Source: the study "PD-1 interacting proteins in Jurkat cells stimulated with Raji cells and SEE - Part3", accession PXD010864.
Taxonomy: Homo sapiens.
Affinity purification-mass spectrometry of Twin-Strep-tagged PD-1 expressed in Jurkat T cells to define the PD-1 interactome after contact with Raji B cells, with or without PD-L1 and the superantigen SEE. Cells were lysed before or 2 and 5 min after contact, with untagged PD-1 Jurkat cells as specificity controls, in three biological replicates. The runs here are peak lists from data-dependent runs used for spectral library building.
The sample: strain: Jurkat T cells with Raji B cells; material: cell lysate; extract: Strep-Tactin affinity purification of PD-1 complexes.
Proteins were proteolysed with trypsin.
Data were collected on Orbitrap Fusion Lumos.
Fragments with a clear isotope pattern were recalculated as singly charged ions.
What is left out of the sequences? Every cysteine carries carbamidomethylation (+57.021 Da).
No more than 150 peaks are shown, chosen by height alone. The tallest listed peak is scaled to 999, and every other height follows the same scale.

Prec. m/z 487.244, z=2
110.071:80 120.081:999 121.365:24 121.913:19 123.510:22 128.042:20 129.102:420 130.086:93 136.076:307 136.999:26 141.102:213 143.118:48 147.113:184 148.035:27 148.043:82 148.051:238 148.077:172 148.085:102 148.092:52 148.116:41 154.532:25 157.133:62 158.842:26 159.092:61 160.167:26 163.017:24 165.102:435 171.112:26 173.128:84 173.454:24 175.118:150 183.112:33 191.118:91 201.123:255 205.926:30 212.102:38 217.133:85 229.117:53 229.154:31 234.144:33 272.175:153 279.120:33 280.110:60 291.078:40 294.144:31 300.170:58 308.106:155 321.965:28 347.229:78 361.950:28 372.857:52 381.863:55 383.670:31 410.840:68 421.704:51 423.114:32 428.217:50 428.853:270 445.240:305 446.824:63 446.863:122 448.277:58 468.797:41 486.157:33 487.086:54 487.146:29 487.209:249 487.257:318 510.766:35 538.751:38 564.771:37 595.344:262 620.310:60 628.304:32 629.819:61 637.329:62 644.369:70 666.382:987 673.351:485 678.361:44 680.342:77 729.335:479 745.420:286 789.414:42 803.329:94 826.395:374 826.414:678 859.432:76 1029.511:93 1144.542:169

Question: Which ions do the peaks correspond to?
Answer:
- y1, 147.113
- y2, 234.144
- y3, 347.229
- y4, 448.277
- y5, 595.344
- y6, 666.382
- y7, 826.414
- b2, 308.106
- y1-H2O, 129.102
- y1-NH3, 130.086
- a2, 280.110
- imm. F, 120.081

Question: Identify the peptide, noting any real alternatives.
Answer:
1. FCAFTLSK | almost certain, 99%

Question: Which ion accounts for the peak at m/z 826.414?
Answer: What appears at m/z 826.414 is y7, namely the last 7 residues (CAFTLSK), charge 1+.

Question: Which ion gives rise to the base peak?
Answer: The annotation at m/z 120.081 is imm. F, which stands for the immonium ion of phenylalanine.

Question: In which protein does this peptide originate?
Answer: Dihydroxyacetone phosphate acyltransferase (GNPAT, O15228), residues 121 to 128.

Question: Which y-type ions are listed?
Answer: y1, y2, y3, y4, y5, y6 and y7.